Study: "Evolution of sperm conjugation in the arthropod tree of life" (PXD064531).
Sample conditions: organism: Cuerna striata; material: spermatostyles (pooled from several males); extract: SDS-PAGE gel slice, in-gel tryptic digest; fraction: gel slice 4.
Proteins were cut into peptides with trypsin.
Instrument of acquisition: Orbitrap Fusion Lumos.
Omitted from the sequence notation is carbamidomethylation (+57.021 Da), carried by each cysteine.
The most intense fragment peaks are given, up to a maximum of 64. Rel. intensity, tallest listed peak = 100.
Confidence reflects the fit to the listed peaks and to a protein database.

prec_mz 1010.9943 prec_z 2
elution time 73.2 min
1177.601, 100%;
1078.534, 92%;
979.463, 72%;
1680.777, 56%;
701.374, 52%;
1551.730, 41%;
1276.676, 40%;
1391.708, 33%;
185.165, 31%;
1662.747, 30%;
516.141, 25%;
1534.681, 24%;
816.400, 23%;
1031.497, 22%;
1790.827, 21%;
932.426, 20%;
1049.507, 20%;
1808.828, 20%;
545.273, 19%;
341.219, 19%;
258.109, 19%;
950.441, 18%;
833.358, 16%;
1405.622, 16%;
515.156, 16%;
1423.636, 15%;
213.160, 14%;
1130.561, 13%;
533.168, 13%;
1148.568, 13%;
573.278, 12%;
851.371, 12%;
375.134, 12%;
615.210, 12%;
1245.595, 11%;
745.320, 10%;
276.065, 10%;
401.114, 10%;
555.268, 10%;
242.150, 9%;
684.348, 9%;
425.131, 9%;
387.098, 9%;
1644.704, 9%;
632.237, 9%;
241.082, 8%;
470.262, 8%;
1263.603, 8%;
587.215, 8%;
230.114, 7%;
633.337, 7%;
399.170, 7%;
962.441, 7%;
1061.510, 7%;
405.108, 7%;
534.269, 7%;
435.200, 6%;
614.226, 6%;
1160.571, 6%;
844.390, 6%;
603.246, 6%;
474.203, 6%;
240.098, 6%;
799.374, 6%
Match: VIQECDVVVYDRPWDK (99%)
PTMs: only the fixed ones
Mass error: +0.8 ppm
Backbone bonds with an ion: 11 of 15
Observed mass: 2019.974 Da
Residues the ladder does not order: V1-I2, P13-K16
Ions assigned:
1177.601, 100% y9+;
1078.534, 92% y8+;
979.463, 72% y7+;
1680.777, 56% y13+;
701.374, 52% y5+;
1551.730, 41% y12+;
1276.676, 40% y10+;
1391.708, 33% y11+;
185.165, 31% a2+;
1662.747, 30% y13-H2O+;
516.141, 25% unassigned;
1534.681, 24% unassigned;
816.400, 23% y6+;
1031.497, 22% unassigned;
1790.827, 21% y14-H2O+;
932.426, 20% unassigned;
1049.507, 20% unassigned;
1808.828, 20% y14+;
545.273, 19% y4+;
341.219, 19% b3+;
258.109, 19% internal-QE;
950.441, 18% unassigned;
833.358, 16% unassigned;
1405.622, 16% unassigned;
515.156, 16% unassigned;
1423.636, 15% unassigned;
213.160, 14% b2+;
1130.561, 13% unassigned;
533.168, 13% internal-QECD;
1148.568, 13% unassigned;
573.278, 12% unassigned;
851.371, 12% unassigned;
375.134, 12% internal-CDV;
615.210, 12% unassigned;
1245.595, 11% unassigned;
745.320, 10% b6+;
276.065, 10% internal-CD;
401.114, 10% unassigned;
555.268, 10% internal-DRPW;
242.150, 9% internal-IQ;
684.348, 9% y5-NH3+;
425.131, 9% unassigned;
387.098, 9% internal-ECD-H2O;
1644.704, 9% unassigned;
632.237, 9% unassigned;
241.082, 8% unassigned;
470.262, 8% b4+;
1263.603, 8% unassigned;
587.215, 8% unassigned;
230.114, 7% internal-QE-CO;
633.337, 7% unassigned;
399.170, 7% unassigned;
962.441, 7% y7-NH3+;
1061.510, 7% y8-NH3+;
405.108, 7% internal-ECD;
534.269, 7% internal-VYDR;
435.200, 6% internal-YDR;
614.226, 6% unassigned;
1160.571, 6% y9-NH3+;
844.390, 6% b7+;
603.246, 6% unassigned;
474.203, 6% internal-CDVV;
240.098, 6% internal-QE-H2O;
799.374, 6% y6-NH3+